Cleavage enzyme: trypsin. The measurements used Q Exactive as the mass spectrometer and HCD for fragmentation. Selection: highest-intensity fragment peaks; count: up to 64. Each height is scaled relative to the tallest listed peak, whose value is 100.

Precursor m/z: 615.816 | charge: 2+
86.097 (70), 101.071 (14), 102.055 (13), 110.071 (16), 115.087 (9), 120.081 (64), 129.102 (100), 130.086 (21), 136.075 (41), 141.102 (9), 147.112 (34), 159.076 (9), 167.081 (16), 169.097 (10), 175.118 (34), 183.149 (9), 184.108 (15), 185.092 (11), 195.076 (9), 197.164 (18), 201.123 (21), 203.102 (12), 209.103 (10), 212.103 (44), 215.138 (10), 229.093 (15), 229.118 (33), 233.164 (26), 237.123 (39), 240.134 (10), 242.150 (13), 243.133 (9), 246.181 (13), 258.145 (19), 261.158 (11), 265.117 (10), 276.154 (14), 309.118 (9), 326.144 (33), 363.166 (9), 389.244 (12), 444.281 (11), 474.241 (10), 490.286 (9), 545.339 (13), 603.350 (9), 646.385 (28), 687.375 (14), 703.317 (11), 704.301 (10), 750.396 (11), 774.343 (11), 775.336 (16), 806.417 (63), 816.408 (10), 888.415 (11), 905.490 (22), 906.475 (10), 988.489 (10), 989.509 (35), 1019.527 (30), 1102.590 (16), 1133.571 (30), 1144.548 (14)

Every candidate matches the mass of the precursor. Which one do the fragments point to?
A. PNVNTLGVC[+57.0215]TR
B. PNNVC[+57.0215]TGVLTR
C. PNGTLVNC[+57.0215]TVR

Best fit: B
The b and y ion matches total 5 for A, 9 for B and 4 for C.

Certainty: 0.99
Identified fragments:
* 86.097 = L/I immonium
* 175.118 = y1
* 184.108 = a2
* 195.076 = b2-17
* 212.103 = b2
* 240.134 = internal TGV-18
* 258.145 = internal TGV
* 309.118 = b3-17
* 326.144 = b3
* 545.339 = y5
* 646.385 = y6
* 806.417 = y7
* 905.490 = y8
* 1019.527 = y9
* 1133.571 = y10